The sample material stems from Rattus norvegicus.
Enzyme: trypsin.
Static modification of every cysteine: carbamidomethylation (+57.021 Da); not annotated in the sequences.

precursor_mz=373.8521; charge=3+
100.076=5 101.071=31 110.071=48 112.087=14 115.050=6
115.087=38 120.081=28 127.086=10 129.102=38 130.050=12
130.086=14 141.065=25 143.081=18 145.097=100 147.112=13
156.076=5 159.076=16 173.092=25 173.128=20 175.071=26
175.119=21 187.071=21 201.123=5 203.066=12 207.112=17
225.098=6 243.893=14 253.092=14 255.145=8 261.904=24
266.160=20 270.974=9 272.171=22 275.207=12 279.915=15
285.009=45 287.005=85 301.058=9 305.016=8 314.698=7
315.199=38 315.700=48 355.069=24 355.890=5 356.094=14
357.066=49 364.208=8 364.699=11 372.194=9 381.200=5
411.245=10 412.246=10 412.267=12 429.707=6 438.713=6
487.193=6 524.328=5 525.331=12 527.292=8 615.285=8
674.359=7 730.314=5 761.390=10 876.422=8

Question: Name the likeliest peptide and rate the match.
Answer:
1. TAADSFDHKK, 0.99

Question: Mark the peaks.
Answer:
y1: 147.112
y2: 275.207
y3: 412.267
y4: 527.292
y5: 674.359
y6: 761.390
y6^2+: 381.200
y7: 876.422
y7^2+: 438.713
b2: 173.092
y1-H2O: 129.102
y1-NH3: 130.086
y4-H2O^2+: 255.145
y6-H2O^2+: 372.194
y7-H2O^2+: 429.707
a2: 145.097
int(SFDH): 487.193
imm. H: 110.071
imm. F: 120.081

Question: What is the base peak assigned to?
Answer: At m/z 145.097 the ion is a2, which denotes the first 2 residues (TA), charge 1+, minus CO.